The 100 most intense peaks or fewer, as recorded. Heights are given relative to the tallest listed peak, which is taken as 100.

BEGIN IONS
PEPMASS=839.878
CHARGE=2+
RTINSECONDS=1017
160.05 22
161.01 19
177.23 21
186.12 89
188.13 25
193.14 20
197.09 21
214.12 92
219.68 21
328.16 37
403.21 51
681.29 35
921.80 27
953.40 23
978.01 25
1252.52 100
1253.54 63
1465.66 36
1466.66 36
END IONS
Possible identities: {"NVNVGQNSNAYDNNR": "90%"}
Modified residues: none; Cleavages seen: 6 of 14; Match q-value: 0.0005; Precursor neutral mass: 1677.741 Da; Residues whose order the peaks leave open: N1-V2, G5-N7, S8-A10, Y11-D12, N13-R15
Fragment annotation:
| m/z | ion |
|---|---|
| 1252.52 | y11 |
| 214.12 | b2 |
| 186.12 | a2 |
| 403.21 | y3 |
| 328.16 | b3 |
| 681.29 | y5 |
| 953.40 | y8 |
| 197.09 | b2-NH3 |

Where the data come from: Sample conditions: organism: Plasmodium falciparum. Proteins were digested with trypsin. Fragmentation was done with HCD.